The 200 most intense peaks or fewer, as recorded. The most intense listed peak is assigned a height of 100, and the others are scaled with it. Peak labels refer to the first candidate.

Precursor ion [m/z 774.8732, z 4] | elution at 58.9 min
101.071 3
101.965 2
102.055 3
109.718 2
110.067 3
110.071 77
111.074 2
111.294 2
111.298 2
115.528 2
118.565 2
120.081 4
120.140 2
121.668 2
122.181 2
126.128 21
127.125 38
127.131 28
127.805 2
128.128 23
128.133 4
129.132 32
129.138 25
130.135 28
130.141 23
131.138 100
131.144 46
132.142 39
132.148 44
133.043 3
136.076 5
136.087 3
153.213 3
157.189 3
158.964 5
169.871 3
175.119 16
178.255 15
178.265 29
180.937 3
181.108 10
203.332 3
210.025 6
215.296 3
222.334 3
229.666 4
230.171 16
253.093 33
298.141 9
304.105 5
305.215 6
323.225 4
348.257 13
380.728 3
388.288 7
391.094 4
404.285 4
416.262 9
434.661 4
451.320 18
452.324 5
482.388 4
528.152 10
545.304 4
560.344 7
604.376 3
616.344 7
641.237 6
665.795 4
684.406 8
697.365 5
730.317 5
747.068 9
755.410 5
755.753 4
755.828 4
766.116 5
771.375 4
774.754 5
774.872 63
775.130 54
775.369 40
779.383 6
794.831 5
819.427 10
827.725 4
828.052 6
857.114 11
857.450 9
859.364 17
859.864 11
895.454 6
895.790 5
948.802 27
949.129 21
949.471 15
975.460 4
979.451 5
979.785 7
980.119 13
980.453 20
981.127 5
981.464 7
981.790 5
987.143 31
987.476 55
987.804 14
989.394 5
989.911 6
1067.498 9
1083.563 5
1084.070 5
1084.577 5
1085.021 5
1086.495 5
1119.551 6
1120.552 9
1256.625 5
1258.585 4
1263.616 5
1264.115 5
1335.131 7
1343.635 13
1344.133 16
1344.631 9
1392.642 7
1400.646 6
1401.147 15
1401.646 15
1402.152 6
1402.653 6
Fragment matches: y1 (175.119), y3 (416.262), y4 (545.304), y5 (616.344), y7++ (560.344), y11++ (819.427), y18+++ (857.114), y19+++ (895.454), y20+++ (948.802), y21+++ (987.143), b2 (253.093), b4 (528.152), b5 (641.237), b10++ (665.795), b11++ (730.317), b12++ (794.831), b13++ (859.364), b15++ (989.394), b17+++ (827.725), y15-H2O++ (1085.021), precursor++++ (774.872), int. DC(cam)D (391.094), imm. Q (101.071), imm. E (102.055), imm. H (110.071), imm. C(cam) (133.043), imm. Y (136.076), cleaved tag (305.215), reporter (126.128), reporter (127.125), reporter (127.131), reporter (128.128), reporter (128.133), reporter (129.132), reporter (129.138), reporter (130.135), reporter (130.141), reporter (131.138), reporter (131.144), reporter (132.142), reporter (132.148), imm. H 13C (111.074), precursor++++ 13C (775.130), y18+++ 13C (857.450), b13++ 13C (859.864), y19+++ 13C (895.790), y20+++ 13C (949.129), y20+++ 13C2 (949.471), y21+++ 13C (987.476), y21+++ 13C2 (987.804)
Best hit: HDC(cam)DLLREQYEEEMEAK(tmtpro)AELQR, 99%
Elemental formula: C123[13C]7H207N35[15N]2O46S2
Share of listed intensity explained: 65%
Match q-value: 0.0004
Source protein: Myosin-6 (Myh6, Q02566)
Taxon: Mus musculus
Observed mass: 3095.464 Da
Residues whose order the peaks leave open: L6-Y10, M14-E15, A16-K17, L20-Q21

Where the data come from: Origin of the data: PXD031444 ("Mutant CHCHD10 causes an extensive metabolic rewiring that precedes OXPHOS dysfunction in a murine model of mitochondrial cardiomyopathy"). The sample analysed here came from Mus musculus. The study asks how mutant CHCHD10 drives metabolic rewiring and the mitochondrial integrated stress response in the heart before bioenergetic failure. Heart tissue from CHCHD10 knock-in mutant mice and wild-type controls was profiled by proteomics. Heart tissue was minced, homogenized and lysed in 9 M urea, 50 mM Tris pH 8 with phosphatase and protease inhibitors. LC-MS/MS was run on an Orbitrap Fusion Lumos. Recorded for this sample: material: heart. The protease here was trypsin. Peptides were fragmented with HCD and the spectra were recorded on Orbitrap Fusion Lumos.